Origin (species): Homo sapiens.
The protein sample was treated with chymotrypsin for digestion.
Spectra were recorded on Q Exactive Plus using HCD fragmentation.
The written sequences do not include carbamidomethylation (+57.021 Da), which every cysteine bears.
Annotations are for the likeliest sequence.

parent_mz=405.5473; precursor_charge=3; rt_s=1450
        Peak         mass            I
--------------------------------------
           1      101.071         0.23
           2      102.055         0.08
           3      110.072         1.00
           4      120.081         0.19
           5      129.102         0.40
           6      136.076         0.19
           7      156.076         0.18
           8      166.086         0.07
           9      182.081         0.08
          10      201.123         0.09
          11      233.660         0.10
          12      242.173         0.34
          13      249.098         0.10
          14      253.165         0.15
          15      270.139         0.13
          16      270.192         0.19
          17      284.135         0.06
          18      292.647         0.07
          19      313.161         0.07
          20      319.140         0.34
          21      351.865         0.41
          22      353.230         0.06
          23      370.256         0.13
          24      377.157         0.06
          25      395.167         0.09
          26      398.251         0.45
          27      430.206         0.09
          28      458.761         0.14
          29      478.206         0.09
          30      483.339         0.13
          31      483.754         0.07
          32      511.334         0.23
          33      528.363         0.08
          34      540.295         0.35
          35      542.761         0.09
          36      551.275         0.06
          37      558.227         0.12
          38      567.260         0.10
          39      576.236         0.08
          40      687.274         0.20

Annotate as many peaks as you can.
| m/z | ion |
|---|---|
| 182.081 | y1 |
| 319.140 | y2 |
| 576.236 | y4 |
| 551.275 | y8 2+ |
| 270.192 | b2 |
| 398.251 | b3 |
| 511.334 | b4 |
| 558.227 | y4-H2O |
| 687.274 | y5-NH3 |
| 542.761 | y8-NH3 2+ |
| 253.165 | b2-NH3 |
| 370.256 | a3 |
| 483.339 | a4 |
| 377.157 | internal EQH-H2O |
| 395.167 | internal EQH |
| 101.071 | Imm-Q |
| 102.055 | Imm-E |
| 110.072 | Imm-H |
| 136.076 | Imm-Y |

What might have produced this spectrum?
IRQLQEQHY
Assignment confidence: 99%

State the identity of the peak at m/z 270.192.
m/z: 270.192 | Ion: b2 | Description: the first 2 residues (IR), charge 1+